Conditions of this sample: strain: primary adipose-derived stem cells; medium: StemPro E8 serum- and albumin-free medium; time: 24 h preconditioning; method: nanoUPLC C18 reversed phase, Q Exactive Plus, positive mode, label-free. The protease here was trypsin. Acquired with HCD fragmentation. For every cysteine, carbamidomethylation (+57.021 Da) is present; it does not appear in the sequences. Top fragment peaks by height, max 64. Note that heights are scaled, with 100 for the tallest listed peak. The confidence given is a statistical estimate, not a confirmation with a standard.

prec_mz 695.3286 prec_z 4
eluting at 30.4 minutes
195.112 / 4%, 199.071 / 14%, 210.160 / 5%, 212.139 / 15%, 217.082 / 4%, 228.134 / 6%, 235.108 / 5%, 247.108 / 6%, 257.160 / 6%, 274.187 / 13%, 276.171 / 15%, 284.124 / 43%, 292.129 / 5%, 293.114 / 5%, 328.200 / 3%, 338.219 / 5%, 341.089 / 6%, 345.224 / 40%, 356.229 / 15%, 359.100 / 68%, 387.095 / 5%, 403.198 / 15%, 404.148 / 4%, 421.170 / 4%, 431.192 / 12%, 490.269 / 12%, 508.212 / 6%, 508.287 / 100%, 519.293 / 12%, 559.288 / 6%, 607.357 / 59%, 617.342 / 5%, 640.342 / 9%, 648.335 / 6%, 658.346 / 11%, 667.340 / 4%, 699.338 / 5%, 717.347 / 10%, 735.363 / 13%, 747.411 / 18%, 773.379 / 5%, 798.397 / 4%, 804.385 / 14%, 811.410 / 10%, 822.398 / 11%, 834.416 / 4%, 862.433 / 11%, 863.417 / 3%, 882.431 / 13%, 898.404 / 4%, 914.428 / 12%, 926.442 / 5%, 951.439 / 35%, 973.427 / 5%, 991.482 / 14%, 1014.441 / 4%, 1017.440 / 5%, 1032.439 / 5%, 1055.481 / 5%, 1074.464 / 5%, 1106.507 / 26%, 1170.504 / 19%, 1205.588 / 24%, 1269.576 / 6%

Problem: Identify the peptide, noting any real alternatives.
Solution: KVQYESSEPADFKVDEDGM(ox)VYAVR (very high, 99%)

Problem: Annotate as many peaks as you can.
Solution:
199.071	int. ES-H2O
210.160	b2-H2O
217.082	int. ES
228.134	int. VQ
235.108	int. YA
257.160	y2-NH3
274.187	y2
276.171	int. FK
284.124	int. PAD
292.129	int. QY
293.114	int. YE
328.200	y3-NH3
338.219	b3-H2O
345.224	y3
356.229	b3
421.170	int. QYE
431.192	int. PADF
490.269	int. DFKV
508.287	y4
519.293	b4
559.288	int. PADFK
607.357	y5
648.335	b5
667.340	y12-CH4SO 2+
699.338	y12 2+
717.347	b6-H2O
735.363	b6
747.411	y7-CH4SO
804.385	b7-H2O
811.410	y7
822.398	b7
882.431	y16-CH4SO 2+
914.428	y16 2+
926.442	y8
951.439	b8
991.482	y9-CH4SO
1055.481	y9
1106.507	y10-CH4SO
1170.504	y10
1269.576	y11

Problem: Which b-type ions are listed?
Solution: b3, b4, b5, b6, b7 and b8.

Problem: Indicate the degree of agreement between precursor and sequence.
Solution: The calculated m/z is 695.3286, so the error is 0.0 ppm.

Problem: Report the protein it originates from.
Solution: Cadherin-2 (CDH2, P19022), residues 68 to 91.

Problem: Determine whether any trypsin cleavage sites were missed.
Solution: 2 in total, after K1 and K13.